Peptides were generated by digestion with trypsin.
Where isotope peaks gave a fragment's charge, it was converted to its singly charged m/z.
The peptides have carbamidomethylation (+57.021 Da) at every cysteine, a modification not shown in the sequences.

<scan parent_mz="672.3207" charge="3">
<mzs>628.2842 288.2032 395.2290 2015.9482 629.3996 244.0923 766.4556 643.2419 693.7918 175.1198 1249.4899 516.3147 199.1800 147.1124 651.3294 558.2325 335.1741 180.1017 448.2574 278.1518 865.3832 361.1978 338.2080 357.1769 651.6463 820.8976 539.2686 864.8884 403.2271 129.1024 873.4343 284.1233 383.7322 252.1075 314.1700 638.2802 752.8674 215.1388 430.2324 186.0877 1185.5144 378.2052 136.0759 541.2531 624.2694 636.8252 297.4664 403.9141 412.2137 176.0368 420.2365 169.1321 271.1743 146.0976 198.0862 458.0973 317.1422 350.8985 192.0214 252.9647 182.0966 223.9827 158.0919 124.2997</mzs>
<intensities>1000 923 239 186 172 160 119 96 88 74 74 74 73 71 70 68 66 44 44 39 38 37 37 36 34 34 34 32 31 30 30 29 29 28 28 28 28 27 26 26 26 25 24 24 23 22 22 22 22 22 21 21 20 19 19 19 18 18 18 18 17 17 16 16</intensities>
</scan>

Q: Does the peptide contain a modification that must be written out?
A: Yes, namely oxidation on M2.

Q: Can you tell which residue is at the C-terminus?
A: Arginine [R].

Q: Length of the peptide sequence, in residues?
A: Number of residues: 16.

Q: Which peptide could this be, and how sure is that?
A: IM(ox)NHFSEMNEHIIDIR
Probability: 90%
Alternatives: IMNHFSEM(ox)NEHIIDIR 10%

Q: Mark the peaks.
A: 175.1198 is y1+, 288.2032 is y2+, 403.2271 is y3+, 516.3147 is y4+, 629.3996 is y5+, 766.4556 is y6+, 383.7322 is y6++, 448.2574 is y7++, 820.8976 is y13++, 1249.4899 is b10+, 693.7918 is b11++, 158.0919 is y1-NH3+, 271.1743 is y2-NH3+

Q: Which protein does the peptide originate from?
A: Nucleolar protein 6-like (LOC113504068, A0A7E5WP85, Trichoplusia ni), residues 217 to 232.

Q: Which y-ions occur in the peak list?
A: y1, y2, y3, y4, y5, y6, y7 and y13.

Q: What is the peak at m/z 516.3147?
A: The signal at m/z 516.3147 is annotated y4+: the last 4 residues (IDIR), charge 1+.

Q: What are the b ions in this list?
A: b10 and b11.